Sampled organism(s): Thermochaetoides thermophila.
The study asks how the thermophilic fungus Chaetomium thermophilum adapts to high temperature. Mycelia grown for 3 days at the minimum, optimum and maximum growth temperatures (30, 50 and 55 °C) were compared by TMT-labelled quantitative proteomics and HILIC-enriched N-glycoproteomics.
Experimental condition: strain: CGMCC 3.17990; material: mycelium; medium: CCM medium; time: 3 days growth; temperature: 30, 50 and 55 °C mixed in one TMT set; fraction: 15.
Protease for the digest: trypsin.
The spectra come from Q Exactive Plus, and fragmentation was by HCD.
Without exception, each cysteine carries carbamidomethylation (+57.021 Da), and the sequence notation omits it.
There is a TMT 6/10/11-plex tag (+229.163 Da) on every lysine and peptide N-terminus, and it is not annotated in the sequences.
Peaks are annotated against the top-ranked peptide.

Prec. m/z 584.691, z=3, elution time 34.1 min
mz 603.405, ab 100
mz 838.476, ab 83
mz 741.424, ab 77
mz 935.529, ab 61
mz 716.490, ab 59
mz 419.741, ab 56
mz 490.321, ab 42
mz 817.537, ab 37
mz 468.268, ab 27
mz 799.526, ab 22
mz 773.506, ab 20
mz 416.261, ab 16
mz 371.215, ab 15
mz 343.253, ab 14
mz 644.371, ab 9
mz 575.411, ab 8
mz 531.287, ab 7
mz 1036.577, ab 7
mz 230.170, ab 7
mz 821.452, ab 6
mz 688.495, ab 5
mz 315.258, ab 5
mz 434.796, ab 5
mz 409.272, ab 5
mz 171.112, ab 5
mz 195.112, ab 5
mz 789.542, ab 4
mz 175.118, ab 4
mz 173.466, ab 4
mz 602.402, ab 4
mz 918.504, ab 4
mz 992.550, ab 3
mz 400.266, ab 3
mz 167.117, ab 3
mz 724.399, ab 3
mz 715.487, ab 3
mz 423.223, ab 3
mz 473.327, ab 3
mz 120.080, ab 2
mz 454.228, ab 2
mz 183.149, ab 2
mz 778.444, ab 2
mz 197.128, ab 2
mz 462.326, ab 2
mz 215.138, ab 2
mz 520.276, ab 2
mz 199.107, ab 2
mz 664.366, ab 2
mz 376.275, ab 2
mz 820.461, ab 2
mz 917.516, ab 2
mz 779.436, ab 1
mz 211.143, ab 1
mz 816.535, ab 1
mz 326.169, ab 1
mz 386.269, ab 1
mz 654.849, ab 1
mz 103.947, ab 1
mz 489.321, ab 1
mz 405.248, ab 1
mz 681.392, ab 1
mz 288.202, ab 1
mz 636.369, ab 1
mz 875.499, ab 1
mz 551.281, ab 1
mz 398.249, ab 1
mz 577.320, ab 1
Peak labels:
175.118	y1
288.202	y2
416.261	y3
531.287	y4
644.371	y5
741.424	y6
371.215	y6^2
838.476	y7
419.741	y7^2
935.529	y8
468.268	y8^2
1036.577	y9
343.253	b1
490.321	b2
603.405	b3
716.490	b4
817.537	b5
398.249	y3-18
724.399	y6-17
820.461	y7-18
821.452	y7-17
917.516	y8-18
918.504	y8-17
799.526	b5-18
315.258	a1
462.326	a2
575.411	a3
688.495	a4
789.542	a5
167.117	PP-28 internal
171.112	TP-28 internal
183.149	PL-28 internal
195.112	PP internal
197.128	IT-18 internal
199.107	TP internal
211.143	PL internal
215.138	IT internal
326.169	PLD internal
405.248	PPPL internal
423.223	PPLD internal
454.228	PLDQ internal
520.276	PPPLD internal
551.281	PPLDQ internal
664.366	PPLDQI internal
120.080	imm F
230.170	whole tag
What it could be:
1) IFLITPPPLDQIR	0.99
Modifications: only the fixed ones
Theoretical neutral mass: 1751.0548 Da
Intensity explained: 92%
Bond coverage: 12 of 12
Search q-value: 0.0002